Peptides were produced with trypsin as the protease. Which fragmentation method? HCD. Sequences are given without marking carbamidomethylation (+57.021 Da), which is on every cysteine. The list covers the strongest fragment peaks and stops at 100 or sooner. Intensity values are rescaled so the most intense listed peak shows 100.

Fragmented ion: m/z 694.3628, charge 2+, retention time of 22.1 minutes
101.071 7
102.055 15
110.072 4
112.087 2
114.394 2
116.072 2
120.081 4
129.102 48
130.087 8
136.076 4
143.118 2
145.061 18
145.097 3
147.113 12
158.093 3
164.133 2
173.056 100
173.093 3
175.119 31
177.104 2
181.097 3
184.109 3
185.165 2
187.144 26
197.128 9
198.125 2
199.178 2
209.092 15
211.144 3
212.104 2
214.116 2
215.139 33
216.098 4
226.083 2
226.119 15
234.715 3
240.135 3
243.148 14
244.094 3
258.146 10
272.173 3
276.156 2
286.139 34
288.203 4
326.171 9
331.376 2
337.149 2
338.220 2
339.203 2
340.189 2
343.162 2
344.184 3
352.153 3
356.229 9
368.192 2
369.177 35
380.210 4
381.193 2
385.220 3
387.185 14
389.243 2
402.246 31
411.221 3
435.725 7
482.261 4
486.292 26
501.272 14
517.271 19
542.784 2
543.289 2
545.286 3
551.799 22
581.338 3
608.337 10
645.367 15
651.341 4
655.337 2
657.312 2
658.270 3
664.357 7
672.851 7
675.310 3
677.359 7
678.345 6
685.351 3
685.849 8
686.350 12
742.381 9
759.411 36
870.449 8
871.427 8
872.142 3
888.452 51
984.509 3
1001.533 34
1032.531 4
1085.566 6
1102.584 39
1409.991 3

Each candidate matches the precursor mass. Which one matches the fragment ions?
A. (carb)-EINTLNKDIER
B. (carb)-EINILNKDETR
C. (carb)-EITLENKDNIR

(carb)-EITLENKDNIR, listed as C.

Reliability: very strong
Peak assignments: 102.055 E immonium; 112.087 R-NH3 immonium; 145.061 a1; 158.093 y1-NH3; 173.056 b1; 175.119 y1; 187.144 internal IT-CO; 197.128 internal IT-H2O; 215.139 internal IT; 216.098 internal EN-CO; 226.083 internal EN-H2O; 244.094 internal EN; 258.146 a2; 286.139 b2; 288.203 y2; 326.171 internal TLE-H2O; 343.162 internal DNI; 344.184 internal TLE; 369.177 b3-H2O; 380.210 y6^2; 385.220 y3-NH3; 387.185 b3; 402.246 y3; 435.725 y7-H2O^2; 482.261 b4-H2O; 501.272 y8^2; 517.271 y4; 551.799 y9^2; 608.337 y10^2; 645.367 y5; 685.351 parent-H2O^2; 685.849 parent-NH3^2; 686.350 parent-NH3^2 iso1; 742.381 y6-NH3; 759.411 y6; 870.449 y7-H2O; 871.427 y7-NH3; 888.452 y7; 984.509 y8-NH3; 1001.533 y8; 1085.566 y9-NH3; 1102.584 y9